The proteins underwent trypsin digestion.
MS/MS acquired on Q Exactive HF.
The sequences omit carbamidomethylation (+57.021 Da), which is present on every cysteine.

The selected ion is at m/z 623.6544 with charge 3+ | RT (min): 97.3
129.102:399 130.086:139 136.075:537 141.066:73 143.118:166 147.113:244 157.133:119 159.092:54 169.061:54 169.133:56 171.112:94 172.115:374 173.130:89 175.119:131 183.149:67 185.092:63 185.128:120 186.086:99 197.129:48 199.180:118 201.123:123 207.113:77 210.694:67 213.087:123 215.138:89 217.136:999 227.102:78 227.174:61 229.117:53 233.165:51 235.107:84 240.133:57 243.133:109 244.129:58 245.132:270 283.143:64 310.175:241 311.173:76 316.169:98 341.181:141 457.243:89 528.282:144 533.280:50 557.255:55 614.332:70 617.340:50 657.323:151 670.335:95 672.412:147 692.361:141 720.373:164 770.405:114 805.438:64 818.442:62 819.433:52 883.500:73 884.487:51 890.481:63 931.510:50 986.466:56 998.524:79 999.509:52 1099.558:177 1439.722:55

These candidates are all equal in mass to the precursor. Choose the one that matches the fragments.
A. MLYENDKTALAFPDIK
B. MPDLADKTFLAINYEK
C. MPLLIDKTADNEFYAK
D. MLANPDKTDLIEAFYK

Answer: D, MLANPDKTDLIEAFYK. The counts of b and y ions that match are 3 for A, 1 for B, 3 for C and 15 for D.

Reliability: very high, 99%
Explained peaks:
- a2+, 217.14
- immonium Y, 136.08
- y1-H2O+, 129.10
- b2+, 245.13
- y1+, 147.11
- y2+, 310.18
- b10+, 1099.56
- y12++, 720.37
- y5+, 657.32
- y4+, 528.28
- int(PDK), 341.18
- y1-NH3+, 130.09
- int(PD), 213.09
- int(DL-CO), 201.12
- int(LA), 185.13
- int(LA-CO), 157.13
- int(LI-CO), 199.18
- y6+, 770.41
- int(IE), 243.13
- int(AN), 186.09
- b3+, 316.17
- int(PDKTDL), 670.34
- int(IE-CO), 215.14
- y3+, 457.24
- y8+, 998.52
- y7+, 883.50
- y10++, 614.33
- int(PD-CO), 185.09
- int(LI), 227.17
- int(DK), 244.13
- b9+, 986.47
- y12+, 1439.72
- int(PDKTD), 557.26
- int(DL), 229.12